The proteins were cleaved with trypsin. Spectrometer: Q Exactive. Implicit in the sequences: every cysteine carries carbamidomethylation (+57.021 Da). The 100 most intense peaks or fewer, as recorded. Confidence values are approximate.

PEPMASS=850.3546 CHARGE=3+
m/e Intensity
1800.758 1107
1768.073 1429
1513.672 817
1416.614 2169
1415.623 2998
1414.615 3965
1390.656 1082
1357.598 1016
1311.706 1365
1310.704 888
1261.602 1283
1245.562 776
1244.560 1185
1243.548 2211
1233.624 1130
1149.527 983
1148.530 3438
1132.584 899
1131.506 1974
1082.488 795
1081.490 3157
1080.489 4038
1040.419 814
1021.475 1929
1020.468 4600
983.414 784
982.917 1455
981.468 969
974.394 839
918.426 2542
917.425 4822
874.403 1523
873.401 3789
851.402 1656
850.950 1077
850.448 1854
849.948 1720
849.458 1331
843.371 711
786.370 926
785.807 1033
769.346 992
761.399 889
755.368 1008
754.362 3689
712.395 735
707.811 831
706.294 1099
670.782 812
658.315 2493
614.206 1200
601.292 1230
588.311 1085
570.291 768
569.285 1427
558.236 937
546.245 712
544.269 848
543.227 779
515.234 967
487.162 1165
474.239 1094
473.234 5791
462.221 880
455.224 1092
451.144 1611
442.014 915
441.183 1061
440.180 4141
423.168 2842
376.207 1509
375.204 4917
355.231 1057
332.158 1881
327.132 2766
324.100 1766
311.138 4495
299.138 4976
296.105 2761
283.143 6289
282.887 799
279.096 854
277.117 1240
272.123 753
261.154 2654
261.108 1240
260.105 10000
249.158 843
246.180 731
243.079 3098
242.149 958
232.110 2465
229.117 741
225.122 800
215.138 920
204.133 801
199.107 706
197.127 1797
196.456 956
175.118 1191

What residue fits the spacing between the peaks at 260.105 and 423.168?
The difference is 163.063, which corresponds to tyrosine (Y), residue mass 163.063.

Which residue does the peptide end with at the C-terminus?
Lysine, i.e. K.

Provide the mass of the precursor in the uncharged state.
It comes to 2548.042 Da, via (m/z − 1.00728) × 3.

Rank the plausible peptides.
1. VCYYYDGDVGNYYYGQGHPMK [0.99]

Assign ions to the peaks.
- a2, 232.110
- b2, 260.105
- b2 iso1, 261.108
- GDV internal, 272.123
- y3, 375.204
- y3 iso1, 376.207
- b3, 423.168
- YDGD internal, 451.144
- CYY internal, 487.162
- y5, 569.285
- y5 iso1, 570.291
- y11-NH3 2+, 670.782
- y12 2+, 707.811
- y7, 754.362
- y7 iso1, 755.368
- y15 2+, 843.371
- y8, 917.425
- y8 iso1, 918.426
- y9, 1080.489
- y9 iso1, 1081.490
- y9 iso2, 1082.488
- y10, 1243.548
- y10 iso1, 1244.560
- y10 iso2, 1245.562
- y11, 1357.598
- y12, 1414.615
- y12 iso1, 1415.623
- y12 iso2, 1416.614
- y13, 1513.672
- y16, 1800.758

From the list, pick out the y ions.
y3, y5, y7, y8, y9, y10, y11, y12, y13, y15 and y16.

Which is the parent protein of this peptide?
Histone deacetylase 1 (HDAC1, A0A671WHX6), residues 12 to 32 (not unique: other genes encoding it, 1).